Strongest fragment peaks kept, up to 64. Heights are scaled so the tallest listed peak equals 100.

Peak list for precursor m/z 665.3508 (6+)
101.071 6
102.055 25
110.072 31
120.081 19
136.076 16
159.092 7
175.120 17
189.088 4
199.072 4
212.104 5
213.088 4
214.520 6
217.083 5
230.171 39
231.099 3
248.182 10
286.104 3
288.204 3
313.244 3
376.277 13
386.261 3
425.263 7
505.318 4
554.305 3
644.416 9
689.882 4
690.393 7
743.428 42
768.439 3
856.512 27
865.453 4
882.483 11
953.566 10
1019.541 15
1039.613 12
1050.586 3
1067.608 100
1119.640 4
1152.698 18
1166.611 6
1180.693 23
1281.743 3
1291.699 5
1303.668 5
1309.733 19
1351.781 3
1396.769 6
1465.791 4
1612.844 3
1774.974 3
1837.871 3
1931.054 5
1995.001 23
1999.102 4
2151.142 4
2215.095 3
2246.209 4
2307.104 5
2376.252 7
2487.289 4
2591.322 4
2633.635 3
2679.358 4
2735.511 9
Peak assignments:
ion	m/z
imm(Q)	101.071
imm(E)	102.055
imm(H)	110.072
imm(F)	120.081
y1	175.120
internal-ES-28	189.088
internal-ES-18	199.072
internal-PN	212.104
internal-ET-18	213.088
internal-ES	217.083
cleaved tag	230.171
internal-ET	231.099
y2	288.204
y3	425.263
y4	554.305
b10-18^2+	689.882
b4	743.428
y6	768.439
b5	856.512
y7-17	865.453
y7	882.483
b6	953.566
y8	1019.541
a7	1039.613
b7-17	1050.586
b7	1067.608
a8	1152.698
y9	1166.611
b8	1180.693
a9	1281.743
y10	1303.668
b9	1309.733
b10	1396.769
b11-18	1465.791
b12	1612.844
y12	1774.974
y14-17	1999.102
y16	2246.209
y19	2591.322
Suggested sequence: [+229.1629]-IREDLPNLESSEETEQINK[+229.1629]HFHNTLEHLR (99%)
Mods: a TMT 6/10/11-plex tag on the N-terminus and a TMT 6/10/11-plex tag on K19 | Molecular formula: C167[13C]8H278N48[15N]2O56 | Precursor error: -1.0 ppm | Protein match: Vacuolar protein sorting-associated protein 35 (VPS35, Q96QK1) | Residues: 750-778 | Species: Homo sapiens | Neutral mass: 3986.061 Da | Residues whose order the peaks leave open: I1-D4, S11-E12, T14-I17, N18-K19, T24-L25

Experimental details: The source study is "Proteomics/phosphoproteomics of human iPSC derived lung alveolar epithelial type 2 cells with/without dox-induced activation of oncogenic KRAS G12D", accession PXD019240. The sample originates from Homo sapiens. Sample conditions: strain: iPSC line with NKX2-1 GFP and SFTPC tdTomato reporters; material: iPSC-derived alveolar epithelial type 2 cells; genotype: doxycycline-inducible KRAS G12D in AAVS1; extract: whole proteome; tmt mix: doxycycline vs vehicle. The peptides result from digestion with trypsin. Spectrometer: Q Exactive HF-X. The peak lists were processed by MaxQuant, which moves fragments of known charge to their 1+ m/z.